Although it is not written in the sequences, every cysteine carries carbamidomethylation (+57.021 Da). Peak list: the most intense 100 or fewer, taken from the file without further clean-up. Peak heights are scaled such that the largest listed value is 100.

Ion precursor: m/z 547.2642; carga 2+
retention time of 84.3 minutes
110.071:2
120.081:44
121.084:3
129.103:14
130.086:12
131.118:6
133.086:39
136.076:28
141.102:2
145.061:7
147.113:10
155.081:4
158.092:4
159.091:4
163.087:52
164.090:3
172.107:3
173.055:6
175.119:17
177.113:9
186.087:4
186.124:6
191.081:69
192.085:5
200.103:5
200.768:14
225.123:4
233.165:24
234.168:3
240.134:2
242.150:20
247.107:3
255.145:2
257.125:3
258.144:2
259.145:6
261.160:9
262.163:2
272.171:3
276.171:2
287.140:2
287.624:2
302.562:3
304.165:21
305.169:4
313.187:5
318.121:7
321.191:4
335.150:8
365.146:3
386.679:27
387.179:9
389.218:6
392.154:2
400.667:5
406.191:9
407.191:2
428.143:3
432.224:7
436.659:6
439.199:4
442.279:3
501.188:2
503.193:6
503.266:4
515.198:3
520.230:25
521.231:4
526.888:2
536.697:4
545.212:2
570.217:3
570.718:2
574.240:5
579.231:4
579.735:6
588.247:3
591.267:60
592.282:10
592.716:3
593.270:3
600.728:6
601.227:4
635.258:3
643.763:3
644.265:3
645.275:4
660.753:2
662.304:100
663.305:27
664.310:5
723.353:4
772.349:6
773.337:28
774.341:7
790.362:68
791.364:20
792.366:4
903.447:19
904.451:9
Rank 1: [+43.0058]-FLQAANACR
ID confidence: 90%
Backbone bonds with an ion: 8 of 8 | Precursor neutral mass: 1092.514 Da | Residues the ladder does not order: none
Fragment matches: 175.119 [y1], 335.150 [y2], 406.191 [y3], 520.230 [y4], 591.267 [y5], 662.304 [y6], 790.362 [y7], 903.447 [y8], 191.081 [b1], 304.165 [b2], 432.224 [b3], 503.266 [b4], 158.092 [y1-NH3], 318.121 [y2-NH3], 574.240 [y5-NH3], 287.624 [y5-NH3^2], 645.275 [y6-NH3], 773.337 [y7-NH3], 163.087 [a1], 276.171 [a2], 172.107 [int QA-CO], 186.087 [int AN], 200.103 [int QA], 242.150 [int LQ], 257.125 [int AAN], 313.187 [int LQA], 120.081 [immonium F], 121.084 [immonium F isotope], 164.090 [a1 isotope], 192.085 [b1 isotope], 305.169 [b2 isotope], 407.191 [y3 isotope], 521.231 [y4 isotope], 663.305 [y6 isotope], 664.310 [y6 2nd isotope], 774.341 [y7-NH3 isotope], 791.364 [y7 isotope], 792.366 [y7 2nd isotope], 904.451 [y8 isotope]

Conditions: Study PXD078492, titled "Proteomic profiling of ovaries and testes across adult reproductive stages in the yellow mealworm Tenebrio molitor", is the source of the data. The sample was taken from Tenebrio molitor. Gonad proteins digested to peptides; EASY-nLC 1200 with C18 trap and 15 cm analytical column, 120-min gradient, Q Exactive HF, data-dependent acquisition. The digest was prepared with trypsin. Run on Q Exactive HF, fragmented with HCD.